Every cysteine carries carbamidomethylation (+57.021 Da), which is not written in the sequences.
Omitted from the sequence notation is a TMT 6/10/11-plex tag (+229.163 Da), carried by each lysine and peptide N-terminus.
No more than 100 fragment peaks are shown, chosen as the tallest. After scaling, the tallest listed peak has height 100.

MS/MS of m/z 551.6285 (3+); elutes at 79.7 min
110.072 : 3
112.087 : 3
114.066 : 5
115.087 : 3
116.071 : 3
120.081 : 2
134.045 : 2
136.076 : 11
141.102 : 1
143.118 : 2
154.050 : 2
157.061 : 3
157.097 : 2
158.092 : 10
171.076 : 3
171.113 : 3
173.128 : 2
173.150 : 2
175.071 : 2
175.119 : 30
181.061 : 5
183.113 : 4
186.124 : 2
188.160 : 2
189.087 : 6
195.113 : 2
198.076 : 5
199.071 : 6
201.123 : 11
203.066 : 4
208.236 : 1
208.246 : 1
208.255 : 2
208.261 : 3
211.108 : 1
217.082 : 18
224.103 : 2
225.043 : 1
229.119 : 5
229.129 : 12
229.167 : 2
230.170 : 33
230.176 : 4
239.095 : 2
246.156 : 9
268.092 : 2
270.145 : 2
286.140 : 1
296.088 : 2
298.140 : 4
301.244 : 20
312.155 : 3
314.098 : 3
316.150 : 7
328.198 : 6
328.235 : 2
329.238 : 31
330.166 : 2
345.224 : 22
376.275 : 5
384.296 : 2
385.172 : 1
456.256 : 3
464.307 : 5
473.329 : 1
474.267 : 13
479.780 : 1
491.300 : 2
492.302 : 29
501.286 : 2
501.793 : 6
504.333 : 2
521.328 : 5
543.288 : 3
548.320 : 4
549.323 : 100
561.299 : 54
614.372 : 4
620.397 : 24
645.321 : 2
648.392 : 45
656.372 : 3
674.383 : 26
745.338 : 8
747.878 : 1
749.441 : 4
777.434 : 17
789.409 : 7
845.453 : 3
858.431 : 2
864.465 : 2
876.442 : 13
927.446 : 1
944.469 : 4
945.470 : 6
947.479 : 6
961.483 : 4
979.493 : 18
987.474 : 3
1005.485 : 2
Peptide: VYGVESDLSEVAR 99%
Mods: only the fixed ones
Formula: C69[13C]4H118N17[15N]O25
Precursor mass error: +1.0 ppm
Bonds covered: 12 of 12
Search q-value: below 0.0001
Protein match: Diphosphomevalonate decarboxylase (MVD, P53602)
Residues: 141-153
Organism: Homo sapiens
Residues whose order the peaks leave open: none
Annotated peaks: 112.087 immonium R-NH3, 136.076 immonium Y, 143.118 internal-VA-CO, 157.097 internal-GV, 158.092 y1-NH3, 171.113 internal-VA, 173.128 internal-LS-CO, 175.071 internal-SD-CO, 175.119 y1, 183.113 internal-LS-H2O, 189.087 internal-ES-CO, 199.071 internal-ES-H2O, 201.123 internal-LS, 203.066 internal-SD, 211.108 internal-VE-H2O, 217.082 internal-ES, 229.119 internal-VE, 229.129 y2-NH3, 230.170 cleaved tag, 246.156 y2, 286.140 internal-GVE, 298.140 internal-VES-H2O, 301.244 a1, 312.155 internal-LSE-H2O, 316.150 internal-VES, 328.198 y3-NH3, 329.238 b1, 330.166 internal-LSE, 345.224 y3, 456.256 y4-H2O, 464.307 a2, 474.267 y4, 492.302 b2, 521.328 a3, 543.288 y5-H2O, 549.323 b3, 561.299 y5, 620.397 a4, 648.392 b4, 656.372 y6-H2O, 674.383 y6, 749.441 a5, 777.434 b5, 789.409 y7, 858.431 y8-H2O, 864.465 b6, 876.442 y8, 961.483 b7-H2O, 979.493 b7, 987.474 y9-H2O, 1005.485 y9

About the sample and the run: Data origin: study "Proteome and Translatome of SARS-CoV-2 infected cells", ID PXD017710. The sample material stems from Homo sapiens. The protein sample was treated with trypsin for digestion. For these measurements the instrument was Q Exactive HF and fragmentation was done by HCD.